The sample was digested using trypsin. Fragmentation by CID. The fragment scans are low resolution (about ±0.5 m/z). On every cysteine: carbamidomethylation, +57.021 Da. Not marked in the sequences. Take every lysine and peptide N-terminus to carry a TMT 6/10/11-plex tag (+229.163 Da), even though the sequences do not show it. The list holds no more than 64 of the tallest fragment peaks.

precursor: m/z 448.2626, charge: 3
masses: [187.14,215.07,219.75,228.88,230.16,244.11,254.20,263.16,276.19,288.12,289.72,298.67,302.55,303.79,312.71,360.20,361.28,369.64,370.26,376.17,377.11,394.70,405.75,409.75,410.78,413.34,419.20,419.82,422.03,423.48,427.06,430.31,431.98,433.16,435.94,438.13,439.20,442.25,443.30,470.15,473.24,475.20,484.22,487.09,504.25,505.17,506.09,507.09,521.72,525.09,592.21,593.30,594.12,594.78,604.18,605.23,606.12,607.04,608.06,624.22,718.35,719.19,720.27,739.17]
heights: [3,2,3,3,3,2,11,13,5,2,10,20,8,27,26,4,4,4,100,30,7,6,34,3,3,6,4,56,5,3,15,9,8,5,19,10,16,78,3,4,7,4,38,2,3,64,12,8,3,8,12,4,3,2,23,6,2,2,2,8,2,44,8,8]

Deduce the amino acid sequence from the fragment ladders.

The precursor is at m/z 448.2626, its charge is 3+, and its neutral mass is 1341.766 Da.

The y series is read from the C-terminus and starts from water plus a proton (19.018):
y1 376.17: +357.15 = K(+229.16)
y2 505.17: +129.00 = E
y3 604.18: +99.01 = V
y4 719.19: +115.01 = D
The last y ion falls 623.58 short of MH+, which corresponds to an open gap

We read the b series from the N-terminus, starting from a proton (1.007):
b2 438.13: +437.12 = a gap that fits A + H, after taking off the terminal +229.16 (order open)
b3 525.09: +86.96 = S
b4 624.22: +99.13 = V
b5 739.17: +114.95 = D
Step from the final b ion to the whole peptide (MH+ - H2O): 585.59 = an open gap

Reading, N- to C-terminus: <437.12>SVDVEK (unresolved stretches are given as masses).

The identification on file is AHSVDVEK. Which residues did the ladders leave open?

- [TMT6plex]-AH: calculated 437.259, observed 437.12
Peptide mass: 1341.766 Da (calculated).

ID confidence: 0.99
Matched peaks: b3(2+) 263.16, b4-H2O(2+) 303.79, b4(2+) 312.71, y4(2+) 360.20, b5(2+) 370.26, y1 376.17, y1 13C 377.11, y5(2+) 409.75, b6(2+) 419.82, b2 438.13, precursor-H2O(3+) 442.25, b7(2+) 484.22, y2 505.17, y2 13C 506.09, y7(2+) 521.72, b3 525.09, y3 604.18, y3 13C 605.23, b4 624.22, y4 719.19, y4 13C 720.27, b5 739.17